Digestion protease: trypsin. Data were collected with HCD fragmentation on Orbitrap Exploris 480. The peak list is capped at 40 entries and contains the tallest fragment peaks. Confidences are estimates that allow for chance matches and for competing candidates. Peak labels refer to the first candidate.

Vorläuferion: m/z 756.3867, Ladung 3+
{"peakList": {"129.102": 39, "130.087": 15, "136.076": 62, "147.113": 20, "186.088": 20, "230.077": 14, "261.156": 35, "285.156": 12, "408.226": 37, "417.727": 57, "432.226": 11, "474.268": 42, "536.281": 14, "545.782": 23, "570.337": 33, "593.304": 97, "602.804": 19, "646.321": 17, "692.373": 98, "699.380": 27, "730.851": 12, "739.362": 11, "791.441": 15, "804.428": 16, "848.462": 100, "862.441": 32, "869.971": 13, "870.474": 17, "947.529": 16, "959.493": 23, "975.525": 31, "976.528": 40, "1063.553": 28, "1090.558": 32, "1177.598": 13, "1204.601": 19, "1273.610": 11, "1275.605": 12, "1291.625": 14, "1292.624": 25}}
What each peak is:
mz,ion
147.11,y1
261.16,y2
408.23,y3
536.28,y4
593.30,y5
692.37,y6
791.44,y7
848.46,y8
976.53,y9
1063.55,y10
1177.60,y11
1292.62,y12
570.34,b4
699.38,b5
862.44,b6
975.53,b7
1090.56,b8
545.78,b8++
1204.60,b9
602.80,b9++
1291.63,b10
646.32,b10++
129.10,y1-H2O
130.09,y1-NH3
959.49,y9-NH3
1275.61,y12-NH3
1273.61,b10-H2O
947.53,a7
186.09,int(QG)
230.08,int(DN)
285.16,int(QGV)
432.23,int(VGQF)
136.08,Imm-Y
Interpretation: [Carbamidomethyl]-RKLDEYLDNSQGVVGQFNK
Match confidence: 35%
Next best: RK[Carbamidomethyl]LDEYLDNSQGVVGQFNK, probability 20%; RKLD[Carbamidomethyl]EYLDNSQGVVGQFNK, probability 10%